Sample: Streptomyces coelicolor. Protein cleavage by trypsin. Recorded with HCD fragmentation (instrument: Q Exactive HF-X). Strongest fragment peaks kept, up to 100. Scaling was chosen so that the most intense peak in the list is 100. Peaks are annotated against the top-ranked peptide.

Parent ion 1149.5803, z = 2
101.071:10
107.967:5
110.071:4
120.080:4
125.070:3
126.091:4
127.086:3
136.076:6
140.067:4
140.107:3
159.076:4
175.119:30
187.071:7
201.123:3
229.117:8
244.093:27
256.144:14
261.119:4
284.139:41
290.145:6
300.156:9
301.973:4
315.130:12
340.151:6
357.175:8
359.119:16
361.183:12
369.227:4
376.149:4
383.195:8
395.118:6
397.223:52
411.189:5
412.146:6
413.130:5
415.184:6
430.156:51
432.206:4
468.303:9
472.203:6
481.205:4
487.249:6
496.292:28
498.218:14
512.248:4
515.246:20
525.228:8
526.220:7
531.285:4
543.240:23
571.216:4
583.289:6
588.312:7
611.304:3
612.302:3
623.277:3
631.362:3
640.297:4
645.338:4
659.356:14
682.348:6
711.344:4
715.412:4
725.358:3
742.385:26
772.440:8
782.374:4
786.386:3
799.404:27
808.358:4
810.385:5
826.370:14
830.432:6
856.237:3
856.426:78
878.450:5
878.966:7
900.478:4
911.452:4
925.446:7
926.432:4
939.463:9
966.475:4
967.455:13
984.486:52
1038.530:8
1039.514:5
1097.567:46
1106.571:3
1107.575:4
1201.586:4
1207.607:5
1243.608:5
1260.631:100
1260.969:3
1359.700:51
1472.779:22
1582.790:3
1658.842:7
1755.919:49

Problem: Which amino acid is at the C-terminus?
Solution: Arginine, i.e. R.

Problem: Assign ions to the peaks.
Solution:
175.119 → y1 +R
290.145 → y2 +D
361.183 → y3 +A
531.285 → y4 +K(+42.01)
588.312 → y5 +G
645.338 → y6 +G
742.385 → y7 +P
799.404 → y8 +G
856.426 → y9 +G
984.486 → y10 +Q
1097.567 → y11 +L
1260.631 → y12 +Y
1359.700 → y13 +V
1472.779 → y14 +L
1755.919 → y16 +PW
187.071 → b2 +AD
315.130 → b3 +Q
430.156 → b4 +D
543.240 → b5 +L
640.297 → b6 +P
826.370 → b7 +W
939.463 → b8 +L
1038.530 → b9 +V
1201.586 → b10 +Y
725.358 → y7-NH3
782.374 → y8-NH3
966.475 → y10-H2O
967.455 → y10-NH3
1243.608 → y12-NH3
412.146 → b4-H2O
413.130 → b4-NH3
525.228 → b5-H2O
526.220 → b5-NH3
808.358 → b7-H2O
159.076 → a2
515.246 → a5
612.302 → a6
201.123 → int(DL-CO)
229.117 → int(DL)
244.093 → int(DQ)
256.144 → int(PW-CO)
284.139 → int(PW)
357.175 → int(QDL)
359.119 → int(DQD)
397.223 → int(LPW)
472.203 → int(DQDL)
496.292 → int(PWLV)
512.248 → int(DLPW)
659.356 → int(PWLVY)
772.440 → int(PWLVYL)
101.071 → Q immonium
126.091 → K(ac)-NH3 immonium
136.076 → Y immonium

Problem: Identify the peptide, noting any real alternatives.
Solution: ADQDLPWLVYLQGGPGGK(+42.01)ADR (high, 99%)